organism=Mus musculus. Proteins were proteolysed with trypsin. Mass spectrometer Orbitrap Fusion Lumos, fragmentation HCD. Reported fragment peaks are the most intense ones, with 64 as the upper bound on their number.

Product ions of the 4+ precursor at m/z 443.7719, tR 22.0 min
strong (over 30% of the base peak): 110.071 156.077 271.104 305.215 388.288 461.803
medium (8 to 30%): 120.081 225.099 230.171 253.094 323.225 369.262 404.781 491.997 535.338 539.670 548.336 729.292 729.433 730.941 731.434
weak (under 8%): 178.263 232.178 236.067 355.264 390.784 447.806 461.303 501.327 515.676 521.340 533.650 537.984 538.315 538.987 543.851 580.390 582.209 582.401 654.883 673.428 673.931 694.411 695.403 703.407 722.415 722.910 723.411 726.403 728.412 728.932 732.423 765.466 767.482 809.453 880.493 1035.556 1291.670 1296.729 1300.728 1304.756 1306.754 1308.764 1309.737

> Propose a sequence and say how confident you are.
[TMTpro]-K[TMTpro]ANFK[TMTpro]DH
Posterior probability: 99%

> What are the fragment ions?
y1+: 156.077
y2+: 271.104
y3+: 703.407
y6+: 1035.556
b1++: 369.262
b2++: 404.781
b3++: 461.803
b4++: 535.338
b5+++: 501.327
b6+++: 539.670
y2-H2O+: 253.094
int. K[TMTpro]D: 548.336
int. FK[TMTpro]D: 695.403
int. NFK[TMTpro]D: 809.453
imm H: 110.071
imm F: 120.081
intact tag: 305.215

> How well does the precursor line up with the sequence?
The theoretical value, m/z 443.7713, yields a relative error of +1.3 ppm.